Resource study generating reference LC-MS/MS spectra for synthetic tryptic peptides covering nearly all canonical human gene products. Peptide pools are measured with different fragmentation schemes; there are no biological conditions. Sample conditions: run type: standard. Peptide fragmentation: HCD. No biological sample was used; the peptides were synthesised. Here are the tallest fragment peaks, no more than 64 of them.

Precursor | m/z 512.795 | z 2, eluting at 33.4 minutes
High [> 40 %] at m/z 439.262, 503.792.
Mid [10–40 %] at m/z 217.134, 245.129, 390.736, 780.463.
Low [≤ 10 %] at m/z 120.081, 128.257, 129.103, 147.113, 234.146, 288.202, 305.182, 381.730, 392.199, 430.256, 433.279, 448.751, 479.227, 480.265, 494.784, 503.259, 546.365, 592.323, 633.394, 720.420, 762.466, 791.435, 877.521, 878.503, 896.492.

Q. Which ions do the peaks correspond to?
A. immonium F 120.08, y1-H2O 129.10, y1 147.11, a2 217.13, y2 234.15, b2 245.13, y3 305.18, y7-H2O++ 381.73, y7++ 390.74, b3 392.20, y8-H2O++ 430.26, y4 433.28, y8++ 439.26, b4 479.23, precursor-H2O++ 503.79, y5 546.37, b5 592.32, y6 633.39, b6 720.42, y7 780.46, b7 791.44, y8 877.52

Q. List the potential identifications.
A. FPFSIKASK - near certain, 99%

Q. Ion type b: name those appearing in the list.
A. b2, b3, b4, b5, b6 and b7.

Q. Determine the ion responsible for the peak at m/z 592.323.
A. That's b5 at m/z 592.323, in other words the first 5 residues (FPFSI), charge 1+.

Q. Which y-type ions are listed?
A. y1, y2, y3, y4, y5, y6, y7 and y8.